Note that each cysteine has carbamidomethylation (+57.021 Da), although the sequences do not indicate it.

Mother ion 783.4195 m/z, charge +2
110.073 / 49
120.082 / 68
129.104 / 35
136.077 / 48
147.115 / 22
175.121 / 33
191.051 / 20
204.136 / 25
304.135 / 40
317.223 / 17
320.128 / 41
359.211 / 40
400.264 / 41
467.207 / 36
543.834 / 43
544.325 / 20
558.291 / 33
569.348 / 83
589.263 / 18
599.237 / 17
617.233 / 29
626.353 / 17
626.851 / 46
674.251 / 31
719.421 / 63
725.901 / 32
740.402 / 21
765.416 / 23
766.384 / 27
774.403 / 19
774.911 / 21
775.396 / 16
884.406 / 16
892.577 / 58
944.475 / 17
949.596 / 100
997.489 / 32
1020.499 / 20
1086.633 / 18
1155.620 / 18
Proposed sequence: DGYGSHGPLLPLPSR
Reliability: 99%
Backbone bonds with an ion: 8 of 14
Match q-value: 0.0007
Residues whose order the peaks leave open: G2-S5, P8-L9, P11-L12, P13-S14
Labelled peaks: Imm-H 110.073, Imm-Y 136.077, y(1) 175.121, y(3) 359.211, y(10)++ 543.834, y(5) 569.348, b(6)-H2O 599.237, b(6) 617.233, b(7) 674.251, y(14)++ 725.901, precursor-H2O++ 774.403, precursor-NH3++ 774.911, b(9) 884.406, y(8) 892.577, y(9) 949.596, b(10) 997.489, y(10) 1086.633

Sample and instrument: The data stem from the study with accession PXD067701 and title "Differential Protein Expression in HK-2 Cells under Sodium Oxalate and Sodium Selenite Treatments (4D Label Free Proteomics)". Source organism: Homo sapiens. Sample details: strain: HK-2; material: cells; treatment: sodium oxalate. Protein cleavage by trypsin. Fragmentation was carried out by HCD, with Q Exactive as the instrument.